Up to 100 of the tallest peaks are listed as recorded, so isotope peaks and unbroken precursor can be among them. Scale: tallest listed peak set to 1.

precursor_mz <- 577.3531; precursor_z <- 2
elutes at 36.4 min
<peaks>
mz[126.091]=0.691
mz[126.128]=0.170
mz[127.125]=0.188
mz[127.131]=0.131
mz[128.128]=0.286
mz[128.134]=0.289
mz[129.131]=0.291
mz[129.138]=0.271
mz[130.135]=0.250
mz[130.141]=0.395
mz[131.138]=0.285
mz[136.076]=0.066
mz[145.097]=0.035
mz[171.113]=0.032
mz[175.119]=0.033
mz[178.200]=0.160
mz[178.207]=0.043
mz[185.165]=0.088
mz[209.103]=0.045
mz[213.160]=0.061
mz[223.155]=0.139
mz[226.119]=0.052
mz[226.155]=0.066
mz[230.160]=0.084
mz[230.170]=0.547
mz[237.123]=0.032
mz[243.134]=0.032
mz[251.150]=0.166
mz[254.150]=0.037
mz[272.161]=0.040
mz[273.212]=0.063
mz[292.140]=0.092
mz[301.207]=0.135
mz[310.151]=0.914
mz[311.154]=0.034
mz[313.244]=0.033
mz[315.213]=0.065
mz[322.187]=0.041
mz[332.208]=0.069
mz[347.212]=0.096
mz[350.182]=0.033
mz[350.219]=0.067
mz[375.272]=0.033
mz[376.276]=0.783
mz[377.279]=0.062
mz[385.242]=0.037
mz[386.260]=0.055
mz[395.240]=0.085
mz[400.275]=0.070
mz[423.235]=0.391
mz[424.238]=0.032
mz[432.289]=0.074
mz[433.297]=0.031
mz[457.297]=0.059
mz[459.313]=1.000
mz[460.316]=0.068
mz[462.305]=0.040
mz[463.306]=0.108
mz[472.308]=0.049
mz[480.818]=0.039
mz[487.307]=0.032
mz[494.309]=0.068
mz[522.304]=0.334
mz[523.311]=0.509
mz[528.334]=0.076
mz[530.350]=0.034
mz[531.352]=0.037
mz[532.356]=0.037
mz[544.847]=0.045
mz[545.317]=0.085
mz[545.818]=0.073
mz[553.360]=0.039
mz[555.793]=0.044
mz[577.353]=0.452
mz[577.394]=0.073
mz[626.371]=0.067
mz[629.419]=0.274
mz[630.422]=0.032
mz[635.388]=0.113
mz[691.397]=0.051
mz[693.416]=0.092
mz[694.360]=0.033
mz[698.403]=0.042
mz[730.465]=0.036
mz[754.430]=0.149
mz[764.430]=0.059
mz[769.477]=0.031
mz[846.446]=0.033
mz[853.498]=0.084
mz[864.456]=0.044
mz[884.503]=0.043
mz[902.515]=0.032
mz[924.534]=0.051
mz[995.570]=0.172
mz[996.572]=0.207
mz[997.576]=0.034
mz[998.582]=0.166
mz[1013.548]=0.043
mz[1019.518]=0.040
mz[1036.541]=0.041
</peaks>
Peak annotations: [(126.128, "tag reporter"), (127.125, "tag reporter"), (127.131, "tag reporter"), (128.128, "tag reporter"), (128.134, "tag reporter"), (129.131, "tag reporter"), (129.138, "tag reporter"), (130.135, "tag reporter"), (130.141, "tag reporter"), (131.138, "tag reporter"), (136.076, "Y immonium"), (230.170, "tag ion"), (273.212, "a(1)"), (301.207, "b(1)"), (376.276, "y(1)"), (377.279, "y(1) isotope"), (400.275, "b(2)"), (457.297, "b(3)"), (463.306, "y(2)"), (528.334, "b(4)"), (577.353, "parent^2+"), (626.371, "y(3)"), (691.397, "b(5)"), (754.430, "y(5)"), (853.498, "y(6)")]
Ranking:
- (+229.16)-AVGAYSK(+229.16)	0.99
Modifications: a TMT 6/10/11-plex tag on the N-terminus and a TMT 6/10/11-plex tag on K7
Matched intensity: 39%
Cleavages seen: 6 of 6
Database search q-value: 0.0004
From protein: Protease 1 (P15636)
Location: 229-235
Taxon: Achromobacter lyticus
Observed mass: 1152.692 Da
Order not fixed by the main ion series: none

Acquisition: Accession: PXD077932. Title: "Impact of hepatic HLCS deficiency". Species sampled: Mus musculus. For digestion, trypsin was used. Fragmentation: HCD; instrument: Orbitrap Fusion Lumos.